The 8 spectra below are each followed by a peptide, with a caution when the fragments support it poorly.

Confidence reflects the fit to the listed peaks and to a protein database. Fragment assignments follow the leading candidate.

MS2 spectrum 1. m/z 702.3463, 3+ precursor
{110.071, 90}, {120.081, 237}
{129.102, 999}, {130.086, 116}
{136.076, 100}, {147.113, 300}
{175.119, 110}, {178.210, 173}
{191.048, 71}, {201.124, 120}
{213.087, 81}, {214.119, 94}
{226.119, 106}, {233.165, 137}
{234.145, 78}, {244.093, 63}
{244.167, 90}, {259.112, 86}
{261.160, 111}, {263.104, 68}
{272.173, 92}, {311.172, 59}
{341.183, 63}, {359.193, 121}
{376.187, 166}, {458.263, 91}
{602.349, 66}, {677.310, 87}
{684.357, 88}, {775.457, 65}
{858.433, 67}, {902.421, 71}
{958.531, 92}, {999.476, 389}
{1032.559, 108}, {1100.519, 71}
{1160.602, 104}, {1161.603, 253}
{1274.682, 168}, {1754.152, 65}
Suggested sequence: unassigned
Observed mass: 2104.017 Da

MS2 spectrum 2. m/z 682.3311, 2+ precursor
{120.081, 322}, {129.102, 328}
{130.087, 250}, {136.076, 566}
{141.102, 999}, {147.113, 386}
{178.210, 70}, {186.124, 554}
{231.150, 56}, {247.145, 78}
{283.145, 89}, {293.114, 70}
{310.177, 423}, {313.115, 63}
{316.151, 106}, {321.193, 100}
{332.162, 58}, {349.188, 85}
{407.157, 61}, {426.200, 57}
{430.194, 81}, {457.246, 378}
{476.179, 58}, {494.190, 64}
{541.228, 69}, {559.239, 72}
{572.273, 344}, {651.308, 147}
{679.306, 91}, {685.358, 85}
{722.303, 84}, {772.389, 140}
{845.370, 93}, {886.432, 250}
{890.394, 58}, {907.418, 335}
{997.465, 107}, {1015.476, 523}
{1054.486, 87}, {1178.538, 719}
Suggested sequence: no peptide assigned
Observed mass: 1362.648 Da

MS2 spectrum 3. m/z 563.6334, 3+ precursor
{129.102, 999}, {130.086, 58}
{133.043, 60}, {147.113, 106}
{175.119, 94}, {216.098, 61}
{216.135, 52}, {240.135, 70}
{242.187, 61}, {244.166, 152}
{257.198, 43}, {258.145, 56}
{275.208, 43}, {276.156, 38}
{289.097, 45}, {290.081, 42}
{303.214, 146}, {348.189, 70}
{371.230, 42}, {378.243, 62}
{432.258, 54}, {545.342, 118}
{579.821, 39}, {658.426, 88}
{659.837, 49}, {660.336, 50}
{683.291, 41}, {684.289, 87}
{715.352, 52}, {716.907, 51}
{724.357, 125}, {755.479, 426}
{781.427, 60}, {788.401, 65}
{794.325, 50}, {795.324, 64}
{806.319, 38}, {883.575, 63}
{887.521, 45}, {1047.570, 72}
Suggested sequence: unassigned
Observed mass: 1687.878 Da

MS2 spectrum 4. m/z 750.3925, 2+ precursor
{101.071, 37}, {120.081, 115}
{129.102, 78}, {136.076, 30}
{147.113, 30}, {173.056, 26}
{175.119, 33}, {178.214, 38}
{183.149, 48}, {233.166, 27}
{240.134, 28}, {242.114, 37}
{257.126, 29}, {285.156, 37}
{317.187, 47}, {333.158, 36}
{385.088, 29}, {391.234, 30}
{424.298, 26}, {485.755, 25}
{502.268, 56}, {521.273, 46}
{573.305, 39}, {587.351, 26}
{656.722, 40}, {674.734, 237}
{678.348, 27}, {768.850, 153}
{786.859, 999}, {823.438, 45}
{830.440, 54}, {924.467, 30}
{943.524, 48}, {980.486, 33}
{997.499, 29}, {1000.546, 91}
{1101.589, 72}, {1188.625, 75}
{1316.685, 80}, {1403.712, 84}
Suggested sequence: no confident match
Observed mass: 1498.770 Da

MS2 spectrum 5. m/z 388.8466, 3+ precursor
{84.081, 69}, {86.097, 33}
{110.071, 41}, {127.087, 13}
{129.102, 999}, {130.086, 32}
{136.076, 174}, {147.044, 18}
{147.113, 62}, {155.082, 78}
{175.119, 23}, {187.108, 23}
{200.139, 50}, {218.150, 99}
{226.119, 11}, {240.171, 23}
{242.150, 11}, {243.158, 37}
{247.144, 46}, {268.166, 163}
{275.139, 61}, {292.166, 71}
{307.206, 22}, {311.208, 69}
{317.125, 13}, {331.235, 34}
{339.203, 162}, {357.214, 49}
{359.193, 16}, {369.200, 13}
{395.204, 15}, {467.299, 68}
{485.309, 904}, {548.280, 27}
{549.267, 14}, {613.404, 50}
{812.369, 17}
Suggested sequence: none found
Observed mass: 1163.518 Da

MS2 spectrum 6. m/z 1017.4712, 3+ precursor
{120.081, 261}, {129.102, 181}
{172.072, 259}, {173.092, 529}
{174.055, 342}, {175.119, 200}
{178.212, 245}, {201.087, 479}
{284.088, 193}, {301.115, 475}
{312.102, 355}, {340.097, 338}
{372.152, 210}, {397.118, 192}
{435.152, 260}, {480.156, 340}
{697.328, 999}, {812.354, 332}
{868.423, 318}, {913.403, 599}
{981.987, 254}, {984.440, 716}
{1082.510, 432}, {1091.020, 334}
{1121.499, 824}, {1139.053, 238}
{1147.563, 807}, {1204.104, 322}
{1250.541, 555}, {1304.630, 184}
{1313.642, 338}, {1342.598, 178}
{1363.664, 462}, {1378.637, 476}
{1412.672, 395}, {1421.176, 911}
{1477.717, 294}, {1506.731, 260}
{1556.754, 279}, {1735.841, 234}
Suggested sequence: no reliable match
Observed mass: 3049.392 Da

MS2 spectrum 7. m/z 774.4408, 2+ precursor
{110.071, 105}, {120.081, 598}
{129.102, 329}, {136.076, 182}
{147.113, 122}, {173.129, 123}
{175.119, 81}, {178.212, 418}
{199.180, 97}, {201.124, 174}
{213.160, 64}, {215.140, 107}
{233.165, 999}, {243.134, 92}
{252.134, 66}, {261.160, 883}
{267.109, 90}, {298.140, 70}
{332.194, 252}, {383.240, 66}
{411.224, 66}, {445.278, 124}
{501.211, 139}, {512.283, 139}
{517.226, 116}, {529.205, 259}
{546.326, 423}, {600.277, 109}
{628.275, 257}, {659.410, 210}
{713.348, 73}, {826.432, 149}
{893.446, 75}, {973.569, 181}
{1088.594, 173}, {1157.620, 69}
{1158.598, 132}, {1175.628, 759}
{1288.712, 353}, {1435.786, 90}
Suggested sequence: no reliable match
Observed mass: 1546.867 Da

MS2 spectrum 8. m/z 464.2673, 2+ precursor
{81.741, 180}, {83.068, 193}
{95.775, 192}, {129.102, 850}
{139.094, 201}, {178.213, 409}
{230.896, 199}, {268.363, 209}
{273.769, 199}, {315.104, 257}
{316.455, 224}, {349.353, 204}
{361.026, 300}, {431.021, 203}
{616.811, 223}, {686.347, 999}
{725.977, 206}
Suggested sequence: unassigned
Observed mass: 926.520 Da

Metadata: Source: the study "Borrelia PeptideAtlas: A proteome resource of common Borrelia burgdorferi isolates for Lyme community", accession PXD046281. organism=Borreliella burgdorferi. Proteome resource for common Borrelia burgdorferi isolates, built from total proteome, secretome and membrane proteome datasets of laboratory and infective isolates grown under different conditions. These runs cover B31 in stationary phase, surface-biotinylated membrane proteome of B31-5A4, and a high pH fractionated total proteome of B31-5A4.